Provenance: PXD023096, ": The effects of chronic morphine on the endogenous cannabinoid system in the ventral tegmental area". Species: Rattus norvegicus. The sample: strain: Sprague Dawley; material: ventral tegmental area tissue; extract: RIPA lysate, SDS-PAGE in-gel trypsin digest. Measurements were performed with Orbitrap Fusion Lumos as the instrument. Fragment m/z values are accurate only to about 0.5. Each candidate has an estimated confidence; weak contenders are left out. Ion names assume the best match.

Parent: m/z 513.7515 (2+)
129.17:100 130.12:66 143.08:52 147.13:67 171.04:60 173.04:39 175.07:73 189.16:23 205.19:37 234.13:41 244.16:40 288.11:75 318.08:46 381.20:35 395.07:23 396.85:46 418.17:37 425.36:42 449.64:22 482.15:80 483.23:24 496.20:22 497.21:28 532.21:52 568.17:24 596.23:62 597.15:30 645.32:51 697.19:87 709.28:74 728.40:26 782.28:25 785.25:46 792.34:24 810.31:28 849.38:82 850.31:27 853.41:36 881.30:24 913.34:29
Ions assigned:
147.13	y1
234.13	y2
381.20	y3
482.15	y4
596.23	y5
709.28	y6
913.34	y8
171.04	b2
318.08	b3
143.08	a2
483.23	y4 13C
597.15	y5 13C
Leading candidate: LGM[Oxidation]LNTM[Oxidation]SK (almost certain)
Mods: oxidation on M3 and oxidation on M7
Precursor error: -0.1 ppm
Intensity explained: 33%
Source protein: Endophilin-A3 (Sh3gl3, O35180)
Position in protein: 68-76
Protein's organism: Rattus norvegicus
Order taken from the database: none